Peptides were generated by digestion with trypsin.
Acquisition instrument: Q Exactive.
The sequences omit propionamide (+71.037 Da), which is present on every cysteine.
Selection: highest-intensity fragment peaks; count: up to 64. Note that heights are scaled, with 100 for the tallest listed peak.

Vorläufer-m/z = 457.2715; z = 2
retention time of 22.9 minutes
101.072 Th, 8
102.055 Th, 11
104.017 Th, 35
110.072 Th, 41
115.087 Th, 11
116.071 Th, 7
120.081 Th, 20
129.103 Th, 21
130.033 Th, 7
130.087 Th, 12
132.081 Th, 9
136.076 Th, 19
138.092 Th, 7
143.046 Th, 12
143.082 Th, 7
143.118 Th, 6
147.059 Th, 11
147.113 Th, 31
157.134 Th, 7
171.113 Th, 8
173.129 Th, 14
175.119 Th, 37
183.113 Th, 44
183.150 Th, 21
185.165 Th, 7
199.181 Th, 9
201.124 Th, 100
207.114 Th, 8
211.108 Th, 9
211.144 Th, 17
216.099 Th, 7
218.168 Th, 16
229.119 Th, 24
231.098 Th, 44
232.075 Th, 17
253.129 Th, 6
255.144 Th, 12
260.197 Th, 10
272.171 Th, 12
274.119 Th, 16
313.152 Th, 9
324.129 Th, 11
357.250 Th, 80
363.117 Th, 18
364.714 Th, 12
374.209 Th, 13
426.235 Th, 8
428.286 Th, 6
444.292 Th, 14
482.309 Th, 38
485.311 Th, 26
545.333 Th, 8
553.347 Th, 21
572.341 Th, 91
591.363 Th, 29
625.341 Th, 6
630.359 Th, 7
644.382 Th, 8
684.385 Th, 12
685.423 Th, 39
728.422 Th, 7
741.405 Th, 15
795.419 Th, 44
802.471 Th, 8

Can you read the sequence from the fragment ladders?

The precursor at m/z 457.2715 with charge 2+ has a neutral mass of 912.528 Da.

Reading from the C-terminal end, the y series starts at water plus a proton (19.018):
y1 147.113: +128.095 = K
y2 260.197: +113.084 = L/I
y3 357.250: +97.053 = P
y4 428.286: +71.036 = A
y5 485.311: +57.025 = G
y6 572.341: +87.030 = S
y7 685.423: +113.082 = L/I
Subtracting the last y ion from MH+: 228.11 = a gap that could be D + L/I, or E + V, or M + P

Together the steps give [gap 228.11]LSGAPLK, with each open stretch written as its mass. Any L could be I.

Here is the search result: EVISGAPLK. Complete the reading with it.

- EV: calculated 228.111, observed 228.11
Whole peptide: calculated 912.528 Da, measured 912.528.

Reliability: very strong, 99%
Peak assignments: y1 147.11; y2 260.20; y3 357.25; y4 428.29; y5 485.31; y6 572.34; y7 685.42; b2 229.12; y1-H2O 129.10; y1-NH3 130.09; b2-H2O 211.11; a1 102.06; a2 201.12; internal-SGA 216.10; internal-SGAP 313.15
Probable second peptide in the scan: DAHFVGIR, charge 2, m/z 457.75; its peaks: y1 175.12; b3 324.13; y4 444.29; y5 591.36; y6 728.42